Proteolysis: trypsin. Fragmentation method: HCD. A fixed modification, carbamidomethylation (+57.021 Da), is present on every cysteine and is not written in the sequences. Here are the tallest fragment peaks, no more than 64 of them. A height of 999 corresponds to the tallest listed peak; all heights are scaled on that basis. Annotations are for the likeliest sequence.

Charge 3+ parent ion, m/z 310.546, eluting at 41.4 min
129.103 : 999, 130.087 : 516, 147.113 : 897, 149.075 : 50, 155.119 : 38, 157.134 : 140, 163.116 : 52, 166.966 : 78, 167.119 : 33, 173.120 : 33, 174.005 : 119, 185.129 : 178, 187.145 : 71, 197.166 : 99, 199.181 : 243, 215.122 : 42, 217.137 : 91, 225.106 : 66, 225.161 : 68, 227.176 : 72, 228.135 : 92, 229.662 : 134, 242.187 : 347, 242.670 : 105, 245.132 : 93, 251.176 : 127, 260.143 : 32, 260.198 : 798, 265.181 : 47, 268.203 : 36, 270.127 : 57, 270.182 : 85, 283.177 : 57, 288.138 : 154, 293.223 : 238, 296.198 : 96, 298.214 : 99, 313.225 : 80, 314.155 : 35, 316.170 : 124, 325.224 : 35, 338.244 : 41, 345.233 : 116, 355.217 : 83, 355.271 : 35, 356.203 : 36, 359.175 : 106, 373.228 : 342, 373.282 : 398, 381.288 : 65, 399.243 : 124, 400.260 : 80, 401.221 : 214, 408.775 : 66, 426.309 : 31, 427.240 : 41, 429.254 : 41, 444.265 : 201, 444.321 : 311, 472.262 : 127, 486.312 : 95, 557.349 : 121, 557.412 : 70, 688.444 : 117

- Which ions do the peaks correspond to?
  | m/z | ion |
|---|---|
| 147.113 | y(1) |
| 260.198 | y(2) |
| 373.282 | y(3) |
| 187.145 | y(3)++ |
| 444.321 | y(4) |
| 688.444 | y(6) |
| 408.775 | y(7)++ |
| 242.187 | b(2) |
| 373.228 | b(3) |
| 486.312 | b(4) |
| 557.349 | b(5) |
| 129.103 | y(1)-H2O |
| 130.087 | y(1)-NH3 |
| 355.271 | y(3)-H2O |
| 426.309 | y(4)-H2O |
| 400.260 | y(7)-NH3++ |
| 225.161 | b(2)-NH3 |
| 355.217 | b(3)-H2O |
| 356.203 | b(3)-NH3 |
| 345.233 | a(3) |
| 157.134 | LA-CO internal |
| 185.129 | LA internal |
| 199.181 | LL-CO internal |
| 217.137 | ML-CO internal |
| 227.176 | LL internal |
| 245.132 | ML internal |
| 260.143 | KM internal |
| 298.214 | LAL internal |
| 316.170 | MLA internal |
| 429.254 | MLAL internal |
| 444.265 | KMLA internal |

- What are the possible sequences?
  {"LKMLALLK": "99%"}

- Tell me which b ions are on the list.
  b2, b3, b4 and b5.

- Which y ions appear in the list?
  y1, y2, y3, y4, y6 and y7.